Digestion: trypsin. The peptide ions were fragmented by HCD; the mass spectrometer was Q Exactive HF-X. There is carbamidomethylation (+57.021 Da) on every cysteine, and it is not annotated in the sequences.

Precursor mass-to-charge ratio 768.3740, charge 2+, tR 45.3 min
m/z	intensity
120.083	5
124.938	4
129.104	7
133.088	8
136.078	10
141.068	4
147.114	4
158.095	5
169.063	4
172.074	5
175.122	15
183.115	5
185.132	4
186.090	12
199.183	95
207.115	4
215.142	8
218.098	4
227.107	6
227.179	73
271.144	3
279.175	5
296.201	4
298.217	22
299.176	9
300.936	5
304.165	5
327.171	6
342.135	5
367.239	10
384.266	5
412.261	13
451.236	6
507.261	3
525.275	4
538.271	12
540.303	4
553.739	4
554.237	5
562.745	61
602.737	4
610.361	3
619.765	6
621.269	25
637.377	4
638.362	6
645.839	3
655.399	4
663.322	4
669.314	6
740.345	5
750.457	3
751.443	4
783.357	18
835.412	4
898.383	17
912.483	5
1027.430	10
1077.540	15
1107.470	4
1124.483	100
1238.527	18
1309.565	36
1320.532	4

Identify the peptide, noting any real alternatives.
LIANPEDNMSFER
How sure: 99%
Competing matches: none found

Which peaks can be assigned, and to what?
120.083 is imm(F), 158.095 is y1-NH3, 175.122 is y1, 185.132 is internal-IA, 186.090 is internal-AN, 199.183 is a2, 227.107 is internal-PE, 227.179 is b2, 298.217 is b3, 299.176 is internal-IAN, 304.165 is y2, 342.135 is internal-PED, 384.266 is a4, 412.261 is b4, 451.236 is y3, 538.271 is y4, 553.739 is y9-H2O++, 554.237 is y9-NH3++, 562.745 is y9++, 610.361 is a6, 619.765 is y10++, 638.362 is b6, 669.314 is y5, 783.357 is y6, 898.383 is y7, 1027.430 is y8, 1124.483 is y9, 1238.527 is y10, 1309.565 is y11

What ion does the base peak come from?
Ion: y9. m/z: 1124.483. Corresponds to the last 9 residues (PEDNMSFER), charge 1+.